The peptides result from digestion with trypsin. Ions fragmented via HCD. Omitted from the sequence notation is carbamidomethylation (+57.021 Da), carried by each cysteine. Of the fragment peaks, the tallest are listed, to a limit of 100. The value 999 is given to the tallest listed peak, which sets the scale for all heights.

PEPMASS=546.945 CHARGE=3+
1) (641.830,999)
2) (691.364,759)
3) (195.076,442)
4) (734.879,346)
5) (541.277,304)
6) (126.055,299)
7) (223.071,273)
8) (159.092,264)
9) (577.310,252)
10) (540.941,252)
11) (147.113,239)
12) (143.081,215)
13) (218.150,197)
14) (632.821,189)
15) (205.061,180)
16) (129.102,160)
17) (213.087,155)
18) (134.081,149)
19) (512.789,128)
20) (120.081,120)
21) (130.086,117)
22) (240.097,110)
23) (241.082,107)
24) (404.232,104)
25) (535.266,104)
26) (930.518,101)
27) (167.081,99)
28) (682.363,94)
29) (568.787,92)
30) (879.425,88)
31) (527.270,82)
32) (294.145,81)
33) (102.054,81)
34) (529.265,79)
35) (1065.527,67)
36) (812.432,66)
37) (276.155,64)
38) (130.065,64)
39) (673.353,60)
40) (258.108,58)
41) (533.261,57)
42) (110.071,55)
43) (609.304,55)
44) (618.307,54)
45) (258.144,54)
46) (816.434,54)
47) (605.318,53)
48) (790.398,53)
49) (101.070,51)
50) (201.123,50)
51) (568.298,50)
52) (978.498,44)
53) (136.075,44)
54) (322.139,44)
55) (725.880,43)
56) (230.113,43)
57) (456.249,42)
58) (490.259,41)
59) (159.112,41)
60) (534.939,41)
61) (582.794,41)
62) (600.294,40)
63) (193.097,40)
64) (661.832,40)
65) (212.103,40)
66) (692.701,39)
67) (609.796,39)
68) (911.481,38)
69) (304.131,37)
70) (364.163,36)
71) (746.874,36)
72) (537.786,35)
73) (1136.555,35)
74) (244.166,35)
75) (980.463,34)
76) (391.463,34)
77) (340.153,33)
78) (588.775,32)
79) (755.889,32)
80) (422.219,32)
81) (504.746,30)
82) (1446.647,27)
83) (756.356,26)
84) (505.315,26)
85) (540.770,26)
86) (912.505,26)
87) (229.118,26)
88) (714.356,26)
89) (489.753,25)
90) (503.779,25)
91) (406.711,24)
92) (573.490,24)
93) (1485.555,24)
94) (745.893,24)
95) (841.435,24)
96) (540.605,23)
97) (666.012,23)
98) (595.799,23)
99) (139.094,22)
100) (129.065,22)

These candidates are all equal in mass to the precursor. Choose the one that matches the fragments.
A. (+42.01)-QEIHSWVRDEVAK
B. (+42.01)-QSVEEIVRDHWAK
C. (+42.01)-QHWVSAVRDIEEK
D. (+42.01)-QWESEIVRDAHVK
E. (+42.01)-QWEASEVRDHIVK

Option B, (+42.01)-QSVEEIVRDHWAK.

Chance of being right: 0.99
Labelled peaks: 641.830 y10^2, 691.364 y11^2, 734.879 y12^2, 541.277 prec-H2O^3 13C, 159.092 immonium W, 577.310 y9^2, 540.941 prec-H2O^3, 147.113 y1, 143.081 a1, 218.150 y2, 632.821 y10-H2O^2, 129.102 y1-H2O, 512.789 y8^2, 130.086 y1-NH3, 240.097 b2-H2O, 241.082 b2-NH3, 404.232 y3, 682.363 y11-H2O^2, 568.787 y9-NH3^2, 102.054 immonium E, 258.108 b2, 110.071 immonium H, 609.304 b10-H2O^2, 618.307 b10^2, 101.070 immonium Q, 201.123 y2-NH3, 568.298 y9-H2O^2, 725.880 y12-H2O^2, 230.113 a2, 456.249 y7^2, 490.259 y12^3, 609.796 b10-NH3^2, 911.481 y7, 746.874 b12^2, 340.153 b3-NH3, 540.770 b9-H2O^2, 229.118 VE internal, 503.779 y8-H2O^2, 406.711 y6^2